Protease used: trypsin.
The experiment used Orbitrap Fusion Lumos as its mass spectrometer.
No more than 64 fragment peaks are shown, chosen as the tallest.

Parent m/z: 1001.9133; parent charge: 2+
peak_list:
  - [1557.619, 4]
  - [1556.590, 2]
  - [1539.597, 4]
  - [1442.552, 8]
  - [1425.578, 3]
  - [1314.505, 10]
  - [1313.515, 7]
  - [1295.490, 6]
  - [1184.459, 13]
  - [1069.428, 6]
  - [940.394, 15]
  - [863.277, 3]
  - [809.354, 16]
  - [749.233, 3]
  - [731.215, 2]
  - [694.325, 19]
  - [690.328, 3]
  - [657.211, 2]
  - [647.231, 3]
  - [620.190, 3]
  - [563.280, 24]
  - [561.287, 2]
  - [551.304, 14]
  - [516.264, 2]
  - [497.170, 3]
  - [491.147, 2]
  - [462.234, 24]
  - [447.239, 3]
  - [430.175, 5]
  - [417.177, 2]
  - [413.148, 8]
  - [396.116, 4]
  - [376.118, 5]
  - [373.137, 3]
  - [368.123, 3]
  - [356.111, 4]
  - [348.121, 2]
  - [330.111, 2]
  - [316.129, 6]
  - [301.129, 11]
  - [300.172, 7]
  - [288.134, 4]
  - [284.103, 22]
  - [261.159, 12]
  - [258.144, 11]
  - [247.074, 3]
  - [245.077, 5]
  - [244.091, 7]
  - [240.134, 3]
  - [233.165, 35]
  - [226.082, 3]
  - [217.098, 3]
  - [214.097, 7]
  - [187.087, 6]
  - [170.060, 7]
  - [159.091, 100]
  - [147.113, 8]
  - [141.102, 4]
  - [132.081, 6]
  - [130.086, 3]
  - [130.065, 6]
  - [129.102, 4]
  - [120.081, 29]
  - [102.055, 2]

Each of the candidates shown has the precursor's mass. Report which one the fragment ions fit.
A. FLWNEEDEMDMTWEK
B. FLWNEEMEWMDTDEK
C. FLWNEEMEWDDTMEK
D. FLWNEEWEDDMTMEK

A - FLWNEEDEMDMTWEK.

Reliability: high
Assignments:
mz,ion
159.091,imm W
233.165,a2
120.081,imm F
462.234,y3
563.280,y4
694.325,y5
809.354,y6
940.394,y7
1184.459,y9
261.159,b2
301.129,internal WN
258.144,y2-H2O
1442.552,y11
147.113,y1
244.091,internal NE
1313.515,y10
300.172,internal LW
1069.428,y8
1295.490,y10-H2O
316.129,internal WE
245.077,internal ED
430.175,internal WNE
376.118,internal DEM
288.134,internal TW
129.102,y1-H2O
130.086,y1-NH3
447.239,b3
247.074,internal MD
226.082,internal NE-H2O
373.137,internal NEE
690.328,b5
1556.590,y12
102.055,imm E
561.287,b4
348.121,internal DMT
417.177,internal TWE
491.147,internal DEMD
330.111,internal DMT-H2O